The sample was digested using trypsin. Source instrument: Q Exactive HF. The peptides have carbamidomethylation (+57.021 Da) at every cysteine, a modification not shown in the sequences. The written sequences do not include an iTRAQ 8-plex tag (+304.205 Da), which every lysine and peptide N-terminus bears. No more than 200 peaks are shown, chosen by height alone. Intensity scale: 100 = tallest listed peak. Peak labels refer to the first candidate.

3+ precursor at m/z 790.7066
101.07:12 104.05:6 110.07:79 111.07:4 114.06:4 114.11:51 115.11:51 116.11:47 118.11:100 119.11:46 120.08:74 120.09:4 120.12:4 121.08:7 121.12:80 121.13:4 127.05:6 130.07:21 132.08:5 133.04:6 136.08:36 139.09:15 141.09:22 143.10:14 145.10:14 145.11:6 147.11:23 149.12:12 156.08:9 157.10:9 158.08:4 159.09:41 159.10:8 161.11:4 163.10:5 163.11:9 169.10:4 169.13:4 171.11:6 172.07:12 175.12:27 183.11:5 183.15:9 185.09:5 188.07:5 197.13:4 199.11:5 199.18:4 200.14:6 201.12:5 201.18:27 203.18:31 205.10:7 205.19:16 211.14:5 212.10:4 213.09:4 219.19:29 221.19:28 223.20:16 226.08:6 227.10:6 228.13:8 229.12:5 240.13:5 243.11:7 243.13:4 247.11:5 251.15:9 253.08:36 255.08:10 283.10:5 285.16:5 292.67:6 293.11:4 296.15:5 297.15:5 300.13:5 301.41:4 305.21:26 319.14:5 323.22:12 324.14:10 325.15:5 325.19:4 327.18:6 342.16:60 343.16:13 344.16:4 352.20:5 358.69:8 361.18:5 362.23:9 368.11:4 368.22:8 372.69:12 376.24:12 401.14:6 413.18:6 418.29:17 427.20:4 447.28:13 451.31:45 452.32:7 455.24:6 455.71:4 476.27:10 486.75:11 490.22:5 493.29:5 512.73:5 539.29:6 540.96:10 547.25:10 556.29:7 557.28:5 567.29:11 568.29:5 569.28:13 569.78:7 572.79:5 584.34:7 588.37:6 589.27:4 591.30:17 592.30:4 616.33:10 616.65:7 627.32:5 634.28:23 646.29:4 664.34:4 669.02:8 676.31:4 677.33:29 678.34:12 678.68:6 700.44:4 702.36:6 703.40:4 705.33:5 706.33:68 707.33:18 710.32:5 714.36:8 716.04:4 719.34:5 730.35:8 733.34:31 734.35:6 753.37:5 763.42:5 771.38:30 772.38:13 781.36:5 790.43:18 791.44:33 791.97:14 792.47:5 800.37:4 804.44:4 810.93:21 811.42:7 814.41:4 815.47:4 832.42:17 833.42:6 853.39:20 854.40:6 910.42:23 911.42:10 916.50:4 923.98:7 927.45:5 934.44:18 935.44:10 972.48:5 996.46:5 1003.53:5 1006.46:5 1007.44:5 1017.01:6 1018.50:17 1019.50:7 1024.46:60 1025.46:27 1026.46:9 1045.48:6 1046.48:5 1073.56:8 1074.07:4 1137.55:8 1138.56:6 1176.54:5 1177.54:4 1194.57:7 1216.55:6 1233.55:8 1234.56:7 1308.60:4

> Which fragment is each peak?
101.07	Imm-Q
110.07	Imm-H
111.07	Imm-H+i
114.11	reporter
115.11	reporter
116.11	reporter
118.11	reporter
119.11	reporter
120.12	reporter
121.12	reporter
136.08	Imm-Y
159.09	Imm-W
205.10	y1
285.16	internal GNL
300.13	internal GNQ
319.14	internal FGN
324.14	y2-H2O
342.16	y2
343.16	y2+i
344.16	y2+2i
352.20	internal TLH
362.23	b1
455.24	y3
476.27	b2
556.29	y4
591.30	b3
592.30	b3+i
706.33	b4
707.33	b4+i
714.36	y6
753.37	y7-H2O
771.38	y7
772.38	y7+i
853.39	b5
854.40	b5+i
910.42	b6
911.42	b6+i
934.44	y8
935.44	y8+i
996.46	a7
1006.46	b7-H2O
1007.44	b7-NH3
1024.46	b7
1025.46	b7+i
1026.46	b7+2i
1045.48	y9-NH3
1137.55	b8
1138.56	b8+i
1176.54	y10
1177.54	y10+i
1194.57	b9
1216.55	y11-NH3
1233.55	y11
1234.56	y11+i
1308.60	b10

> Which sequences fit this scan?
1) GNDDFGNLGNQYGGTTLHW - 99%

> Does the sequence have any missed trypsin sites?
Missed sites: 0.